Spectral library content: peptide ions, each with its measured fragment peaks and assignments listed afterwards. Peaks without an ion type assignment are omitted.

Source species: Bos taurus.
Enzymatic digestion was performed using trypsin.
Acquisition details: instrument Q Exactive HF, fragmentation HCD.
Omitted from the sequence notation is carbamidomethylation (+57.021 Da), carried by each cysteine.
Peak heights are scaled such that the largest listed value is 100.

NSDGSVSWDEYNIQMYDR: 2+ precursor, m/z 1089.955
* 1718.7557	16% = y(13)
* 1619.6879	100% = y(12)
* 1532.6389	42% = y(11)
* 1346.5591	43% = y(10)
* 1231.5326	32% = y(9)
* 1102.5035	22% = y(8)
* 939.4273	24% = y(7)
* 825.3865	15% = y(6)
* 712.3111	60% = y(5)
* 584.2520	46% = y(4)
* 542.2202	21% = b(6)-H2O
* 461.1634	18% = b(5)
* 453.2074	24% = y(3)
* 443.1496	19% = b(5)-H2O
* 374.1312	14% = b(4)
* 290.1446	15% = y(2)
* 260.0868	19% = int SDG
* 202.0833	26% = b(2)
* 175.1194	29% = y(1)
P(correct): 99%

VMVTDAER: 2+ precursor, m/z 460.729
* 821.3828	22% = y(7)
* 690.3419	100% = y(6)
* 672.3255	4% = y(6)-H2O
* 591.2710	51% = y(5)
* 490.2250	12% = y(4)
* 452.2198	5% = prec-NH3²⁺
* 375.1988	27% = y(3)
* 330.1827	2% = b(3)
* 287.1356	3% = y(2)-NH3
* 231.1161	41% = b(2)
* 217.0818	3% = int TD
* 203.1213	92% = a(2)
* 201.1239	8% = int VT
* 201.0878	3% = int AE
* 199.0716	6% = int TD-H2O
* 183.1127	4% = int VT-H2O
* 183.0763	7% = int AE-H2O
* 175.1189	27% = y(1)
* 173.1288	6% = int VT-CO
* 173.0923	5% = int AE-CO
P(correct): 99%